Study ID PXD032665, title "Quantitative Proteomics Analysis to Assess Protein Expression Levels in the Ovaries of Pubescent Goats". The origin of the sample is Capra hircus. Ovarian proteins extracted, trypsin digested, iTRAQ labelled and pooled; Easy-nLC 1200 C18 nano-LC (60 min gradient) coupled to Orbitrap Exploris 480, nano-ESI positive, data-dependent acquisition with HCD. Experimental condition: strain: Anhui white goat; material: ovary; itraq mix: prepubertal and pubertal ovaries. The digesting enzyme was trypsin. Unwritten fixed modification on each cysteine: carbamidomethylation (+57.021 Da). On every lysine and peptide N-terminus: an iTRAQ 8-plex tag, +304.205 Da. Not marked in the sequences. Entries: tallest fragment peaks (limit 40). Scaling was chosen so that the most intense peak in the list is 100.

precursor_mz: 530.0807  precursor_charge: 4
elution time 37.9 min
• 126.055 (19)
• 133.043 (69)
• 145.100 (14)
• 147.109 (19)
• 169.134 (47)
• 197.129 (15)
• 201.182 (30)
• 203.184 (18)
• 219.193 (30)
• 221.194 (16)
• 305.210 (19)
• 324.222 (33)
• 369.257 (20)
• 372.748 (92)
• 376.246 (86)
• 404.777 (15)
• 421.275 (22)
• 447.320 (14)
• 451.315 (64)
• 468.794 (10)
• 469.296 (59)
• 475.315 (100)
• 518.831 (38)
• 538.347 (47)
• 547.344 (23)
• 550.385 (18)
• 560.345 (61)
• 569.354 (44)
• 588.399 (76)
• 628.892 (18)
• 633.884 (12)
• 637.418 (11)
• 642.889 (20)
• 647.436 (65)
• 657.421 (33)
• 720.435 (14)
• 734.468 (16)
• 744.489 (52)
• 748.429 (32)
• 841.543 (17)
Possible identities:
- KAEVTFVPVSK, 99%
PTMs: only the fixed ones; Precursor error: -4.1 ppm; Explained intensity: 30%; Backbone bonds with an ion: 10 of 10; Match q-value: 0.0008
Fragment matches: intact tag at 305.210, b1^2+ at 369.257, b2^2+ at 404.777, y1 at 451.315, b3^2+ at 469.296, b4^2+ at 518.831, y2 at 538.347, b5-18^2+ at 560.345, b5^2+ at 569.354, b6-18^2+ at 633.884, y3 at 637.418, b6^2+ at 642.889, y4 at 734.468
Apparently also in the isolation window: AVLCPPPVK, charge 3, m/z 530.33; its peaks: b2 at 475.315, y2 at 550.385, b3 at 588.399, y3 at 647.436, y4 at 744.489, b4 at 748.429, y5 at 841.543